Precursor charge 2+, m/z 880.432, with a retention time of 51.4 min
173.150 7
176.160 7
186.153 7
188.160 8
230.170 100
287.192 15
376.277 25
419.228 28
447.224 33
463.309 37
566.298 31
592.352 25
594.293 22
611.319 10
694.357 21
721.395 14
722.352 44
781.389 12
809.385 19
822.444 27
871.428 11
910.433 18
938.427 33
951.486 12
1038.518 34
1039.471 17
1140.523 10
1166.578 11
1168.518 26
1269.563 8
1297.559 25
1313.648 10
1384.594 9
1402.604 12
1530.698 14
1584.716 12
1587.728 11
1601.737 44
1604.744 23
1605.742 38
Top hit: [TMT6plex]-GC[Carbamidomethyl]FQSETEESK[TMT6plex] (prob. 0.99)
Cleavages seen: 10 of 10; Source protein: Probable proline--tRNA ligase, mitochondrial (ProRS-m, Q9VZY9); Precursor neutral mass: 1758.849 Da
Annotated peaks: 230.170 intact tag | 722.352 b4 | 463.309 y2 | 1038.518 y7 | 447.224 b2 | 938.427 b6 | 566.298 a3 | 419.228 a2 | 822.444 y5 | 1168.518 b8 | 592.352 y3 | 376.277 y1 | 1297.559 b9 | 594.293 b3 | 694.357 a4 | 809.385 b5 | 910.433 a6 | 1039.471 b7 | 287.192 b1 | 721.395 y4 | 951.486 y6 | 781.389 a5 | 871.428 prec-H2O++ | 1166.578 y8 | 1313.648 y9 | 1140.523 a8 | 1384.594 b10 | 1269.563 a9

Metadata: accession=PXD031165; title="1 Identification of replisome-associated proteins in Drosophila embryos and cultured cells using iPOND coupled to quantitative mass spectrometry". Species of origin: Drosophila melanogaster. Conditions of this sample: extract: iPOND streptavidin pull-down of EdU-labelled nascent chromatin; multiplexed conditions: EdU pulse and thymidine chase replicates. Proteins were cut into peptides with trypsin. Tandem mass spectra were obtained by HCD.